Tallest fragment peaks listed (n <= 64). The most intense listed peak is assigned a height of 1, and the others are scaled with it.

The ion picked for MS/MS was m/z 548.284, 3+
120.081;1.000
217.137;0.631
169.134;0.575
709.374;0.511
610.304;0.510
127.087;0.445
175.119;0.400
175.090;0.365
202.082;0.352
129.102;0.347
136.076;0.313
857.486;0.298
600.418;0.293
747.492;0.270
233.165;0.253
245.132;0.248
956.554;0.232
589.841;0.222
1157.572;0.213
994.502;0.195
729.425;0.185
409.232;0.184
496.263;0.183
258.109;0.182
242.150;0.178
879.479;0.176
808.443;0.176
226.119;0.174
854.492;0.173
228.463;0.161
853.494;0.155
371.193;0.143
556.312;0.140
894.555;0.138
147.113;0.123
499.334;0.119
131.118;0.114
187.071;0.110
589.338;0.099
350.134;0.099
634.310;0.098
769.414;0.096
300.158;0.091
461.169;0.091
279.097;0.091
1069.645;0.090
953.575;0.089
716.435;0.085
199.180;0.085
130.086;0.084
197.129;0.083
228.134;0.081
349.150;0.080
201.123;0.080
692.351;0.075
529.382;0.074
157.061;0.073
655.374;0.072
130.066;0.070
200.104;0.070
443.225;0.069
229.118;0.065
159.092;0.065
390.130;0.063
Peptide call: LMLQYDAVVNSPHR
Estimated confidence: 0.99
Next best: none
Modifications: none; Chemical formula: C72H115N21O21S; Share of listed intensity explained: 32%; Organism: Homo sapiens; Neutral mass: 1641.830 Da; Order not fixed by the main ion series: L1-M2, L3-Q4, P12-H13
Fragment matches:
120.081;1.000 <unknown>
217.137;0.631 <a2>
169.134;0.575 <unknown>
709.374;0.511 <y6>
610.304;0.510 <y5>
127.087;0.445 <unknown>
175.119;0.400 <y1>
175.090;0.365 <unknown>
202.082;0.352 <unknown>
129.102;0.347 <unknown>
136.076;0.313 <imm Y>
857.486;0.298 <unknown>
600.418;0.293 <unknown>
747.492;0.270 <unknown>
233.165;0.253 <unknown>
245.132;0.248 <b2>
956.554;0.232 <unknown>
589.841;0.222 <unknown>
1157.572;0.213 <y10>
994.502;0.195 <y9>
729.425;0.185 <unknown>
409.232;0.184 <y3>
496.263;0.183 <y4>
258.109;0.182 <unknown>
242.150;0.178 <unknown>
879.479;0.176 <y8>
808.443;0.176 <y7>
226.119;0.174 <unknown>
854.492;0.173 <unknown>
228.463;0.161 <unknown>
853.494;0.155 <unknown>
371.193;0.143 <unknown>
556.312;0.140 <unknown>
894.555;0.138 <unknown>
147.113;0.123 <unknown>
499.334;0.119 <unknown>
131.118;0.114 <unknown>
187.071;0.110 <unknown>
589.338;0.099 <unknown>
350.134;0.099 <YDA internal>
634.310;0.098 <y11-H2O²⁺>
769.414;0.096 <unknown>
300.158;0.091 <unknown>
461.169;0.091 <unknown>
279.097;0.091 <unknown>
1069.645;0.090 <unknown>
953.575;0.089 <unknown>
716.435;0.085 <unknown>
199.180;0.085 <unknown>
130.086;0.084 <unknown>
197.129;0.083 <unknown>
228.134;0.081 <unknown>
349.150;0.080 <unknown>
201.123;0.080 <unknown>
692.351;0.075 <y6-NH3>
529.382;0.074 <unknown>
157.061;0.073 <unknown>
655.374;0.072 <unknown>
130.066;0.070 <unknown>
200.104;0.070 <unknown>
443.225;0.069 <unknown>
229.118;0.065 <unknown>
159.092;0.065 <unknown>
390.130;0.063 <unknown>

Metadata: Species of origin: Homo sapiens. Sample details: strain: HEK-293T; material: nuclear extract; extract: mNeonGreen-Trap immunoprecipitation. Digestion enzyme: trypsin. Instrument: Orbitrap Exploris 480 (fragmentation by HCD).